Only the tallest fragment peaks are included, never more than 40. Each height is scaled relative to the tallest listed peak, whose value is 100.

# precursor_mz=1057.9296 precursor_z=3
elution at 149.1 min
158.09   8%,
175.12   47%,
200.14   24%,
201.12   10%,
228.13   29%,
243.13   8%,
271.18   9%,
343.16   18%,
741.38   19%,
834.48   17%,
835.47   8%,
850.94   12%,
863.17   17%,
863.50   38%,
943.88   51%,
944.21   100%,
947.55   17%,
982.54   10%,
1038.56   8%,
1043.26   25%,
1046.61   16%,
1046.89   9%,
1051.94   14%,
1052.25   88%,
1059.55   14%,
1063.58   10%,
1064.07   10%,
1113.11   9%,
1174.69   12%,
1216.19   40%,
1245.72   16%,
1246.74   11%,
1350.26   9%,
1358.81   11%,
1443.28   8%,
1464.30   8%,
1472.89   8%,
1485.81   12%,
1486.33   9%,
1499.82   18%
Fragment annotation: 158.09 [y1-17]; 175.12 [y1]; 200.14 [a2]; 201.12 [int. IS]; 228.13 [b2]; 243.13 [int. IE]; 271.18 [y2-17]; 343.16 [b3]; 741.38 [b6]; 834.48 [y8]; 850.94 [b14^2]; 943.88 [y25^3]; 944.21 [y25^3 isotope]; 947.55 [y9]; 1046.61 [y10]; 1051.94 [precursor-18^3]; 1052.25 [precursor-17^3]; 1063.58 [b18^2]; 1113.11 [b19^2]; 1174.69 [y11]; 1216.19 [y22^2]; 1245.72 [y12]; 1350.26 [y24-17^2]; 1358.81 [y13]; 1464.30 [y26-17^2]
Match: NLDIERPTYTNLNRLIAQVISSLTASLR
Confidence: fairly confident
PTMs: none | Intensity explained: 75% | Cleavages seen: 11 of 27 | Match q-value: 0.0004

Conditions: Peptides were generated by digestion with trypsin. Instrument | Q Exactive.